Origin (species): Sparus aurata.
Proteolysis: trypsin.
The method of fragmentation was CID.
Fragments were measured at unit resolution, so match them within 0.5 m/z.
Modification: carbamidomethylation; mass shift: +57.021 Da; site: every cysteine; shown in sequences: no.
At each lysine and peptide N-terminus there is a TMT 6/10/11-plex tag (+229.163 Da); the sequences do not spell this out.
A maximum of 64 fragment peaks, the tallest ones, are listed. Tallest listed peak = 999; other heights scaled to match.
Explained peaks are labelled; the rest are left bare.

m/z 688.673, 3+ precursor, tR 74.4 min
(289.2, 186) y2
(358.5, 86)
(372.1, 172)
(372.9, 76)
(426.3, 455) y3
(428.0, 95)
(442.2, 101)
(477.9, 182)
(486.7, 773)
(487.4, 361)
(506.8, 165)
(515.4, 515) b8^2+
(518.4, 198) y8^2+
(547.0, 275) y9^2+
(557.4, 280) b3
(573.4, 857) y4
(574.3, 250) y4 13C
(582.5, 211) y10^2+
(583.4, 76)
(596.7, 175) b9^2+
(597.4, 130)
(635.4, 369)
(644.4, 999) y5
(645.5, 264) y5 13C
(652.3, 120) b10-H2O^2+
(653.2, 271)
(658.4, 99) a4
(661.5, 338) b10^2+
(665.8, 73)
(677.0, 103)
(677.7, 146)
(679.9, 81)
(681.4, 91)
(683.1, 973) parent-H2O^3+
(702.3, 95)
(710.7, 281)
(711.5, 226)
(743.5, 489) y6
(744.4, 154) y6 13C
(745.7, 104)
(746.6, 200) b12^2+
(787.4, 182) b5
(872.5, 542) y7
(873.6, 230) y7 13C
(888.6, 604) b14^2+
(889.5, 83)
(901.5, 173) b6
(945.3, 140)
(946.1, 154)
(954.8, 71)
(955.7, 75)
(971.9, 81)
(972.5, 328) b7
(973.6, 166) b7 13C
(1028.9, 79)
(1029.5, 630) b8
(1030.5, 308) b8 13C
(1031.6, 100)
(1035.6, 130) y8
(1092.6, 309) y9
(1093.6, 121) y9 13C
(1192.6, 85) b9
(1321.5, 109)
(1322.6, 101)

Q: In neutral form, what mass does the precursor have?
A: Mass (neutral) 2062.997 Da, computed as (m/z − 1.00728) × 3.

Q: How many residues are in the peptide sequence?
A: The peptide has 16 residues.

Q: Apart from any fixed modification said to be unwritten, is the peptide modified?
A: None.

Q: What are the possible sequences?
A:
1. QQAETNAGYEVAFHNR (very strong)

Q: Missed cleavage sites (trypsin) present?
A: None.